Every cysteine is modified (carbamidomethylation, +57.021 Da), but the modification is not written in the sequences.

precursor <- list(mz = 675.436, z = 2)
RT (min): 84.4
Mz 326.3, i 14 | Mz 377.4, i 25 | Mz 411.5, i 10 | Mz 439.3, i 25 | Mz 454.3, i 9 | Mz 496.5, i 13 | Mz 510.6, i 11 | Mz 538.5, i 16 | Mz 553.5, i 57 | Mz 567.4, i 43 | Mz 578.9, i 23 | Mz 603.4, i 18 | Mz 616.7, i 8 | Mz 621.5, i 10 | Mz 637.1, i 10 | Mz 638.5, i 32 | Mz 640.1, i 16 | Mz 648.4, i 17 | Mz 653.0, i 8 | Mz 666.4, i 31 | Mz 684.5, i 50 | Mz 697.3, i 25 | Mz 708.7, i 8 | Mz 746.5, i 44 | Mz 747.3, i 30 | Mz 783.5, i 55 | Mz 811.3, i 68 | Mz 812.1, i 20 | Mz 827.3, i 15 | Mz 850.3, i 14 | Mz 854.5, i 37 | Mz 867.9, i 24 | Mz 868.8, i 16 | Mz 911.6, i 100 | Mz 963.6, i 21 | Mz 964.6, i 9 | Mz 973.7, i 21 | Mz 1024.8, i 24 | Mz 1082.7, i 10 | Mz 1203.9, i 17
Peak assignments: 326.3 is b3; 377.4 is y3; 439.3 is b4; 496.5 is b5; 567.4 is b6; 648.4 is b7-H2O; 684.5 is y6; 783.5 is y7; 854.5 is y8; 911.6 is y9; 973.7 is b10; 1024.8 is y10; 1203.9 is b12
Candidate sequences:
1. LVIIGAVPPIMVK (0.95)
PTMs: none; Elemental formula: C65H116N14O14S; Cleavages seen: 7 of 12

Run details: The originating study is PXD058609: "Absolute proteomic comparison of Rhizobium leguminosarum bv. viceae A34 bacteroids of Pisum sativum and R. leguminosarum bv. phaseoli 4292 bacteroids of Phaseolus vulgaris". Sample conditions: material: root nodule bacteroids. Digestion was done with trypsin. Spectra were recorded on LTQ Orbitrap using CID fragmentation. Fragment masses are of low resolution, good to about 0.5 m/z.